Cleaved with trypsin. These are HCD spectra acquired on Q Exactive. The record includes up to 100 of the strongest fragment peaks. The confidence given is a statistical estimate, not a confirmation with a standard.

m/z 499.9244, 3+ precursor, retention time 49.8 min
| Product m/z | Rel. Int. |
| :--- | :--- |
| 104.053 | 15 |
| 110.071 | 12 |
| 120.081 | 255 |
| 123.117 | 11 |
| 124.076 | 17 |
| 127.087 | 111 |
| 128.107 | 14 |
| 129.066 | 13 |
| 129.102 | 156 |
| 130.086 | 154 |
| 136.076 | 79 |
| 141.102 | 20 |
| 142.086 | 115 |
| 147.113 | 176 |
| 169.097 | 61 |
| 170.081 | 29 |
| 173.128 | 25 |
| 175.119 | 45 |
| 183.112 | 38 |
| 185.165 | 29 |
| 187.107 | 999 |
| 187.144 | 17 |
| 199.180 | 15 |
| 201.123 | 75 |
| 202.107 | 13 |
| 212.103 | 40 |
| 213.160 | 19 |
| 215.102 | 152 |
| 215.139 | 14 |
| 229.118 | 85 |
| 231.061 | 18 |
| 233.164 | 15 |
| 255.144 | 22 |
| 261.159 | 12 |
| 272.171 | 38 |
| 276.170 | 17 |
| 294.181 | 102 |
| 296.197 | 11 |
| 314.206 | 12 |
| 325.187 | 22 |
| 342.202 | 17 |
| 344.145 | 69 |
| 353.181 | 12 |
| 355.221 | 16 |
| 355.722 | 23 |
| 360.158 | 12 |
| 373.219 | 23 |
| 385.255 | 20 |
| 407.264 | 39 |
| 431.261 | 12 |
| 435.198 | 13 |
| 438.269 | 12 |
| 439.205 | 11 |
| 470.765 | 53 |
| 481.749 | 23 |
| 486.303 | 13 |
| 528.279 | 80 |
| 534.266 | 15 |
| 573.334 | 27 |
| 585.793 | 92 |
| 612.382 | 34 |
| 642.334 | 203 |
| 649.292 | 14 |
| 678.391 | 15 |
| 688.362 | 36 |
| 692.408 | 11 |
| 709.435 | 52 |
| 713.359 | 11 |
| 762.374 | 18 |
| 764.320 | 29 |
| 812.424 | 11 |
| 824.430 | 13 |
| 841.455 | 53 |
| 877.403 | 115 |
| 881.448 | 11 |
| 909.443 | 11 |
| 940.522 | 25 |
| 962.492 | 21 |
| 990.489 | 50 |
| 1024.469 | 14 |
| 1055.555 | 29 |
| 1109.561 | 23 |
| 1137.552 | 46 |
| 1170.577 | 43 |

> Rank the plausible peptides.
DVLDDVYRDIFK
Chance of being right: 99%
Could also be: n/a

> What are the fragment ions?
imm F at 120.081; y(1)-H2O at 129.102; y(1)-NH3 at 130.086; imm Y at 136.076; y(1) at 147.113; internal VL-CO at 185.165; a(2) at 187.107; internal LD-CO at 201.123; internal VL at 213.160; b(2) at 215.102; internal LD at 229.118; internal DD at 231.061; internal IF-CO at 233.164; internal IF at 261.159; y(2)-H2O at 276.170; y(2) at 294.181; internal LDD at 344.145; y(3) at 407.264; internal YRD at 435.198; y(7)++ at 470.765; y(8)++ at 528.279; internal DVYR at 534.266; y(9)++ at 585.793; y(10)++ at 642.334; y(5) at 678.391; y(6)-NH3 at 824.430; y(6) at 841.455; y(7) at 940.522; y(8) at 1055.555; y(9) at 1170.577

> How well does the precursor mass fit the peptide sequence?
The calculated m/z comes out at 499.9243, for an error of +0.2 ppm.

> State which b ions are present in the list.
b2.

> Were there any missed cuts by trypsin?
1, C-terminal to R8.

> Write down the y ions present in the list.
y1, y2, y3, y5, y6, y7, y8, y9 and y10.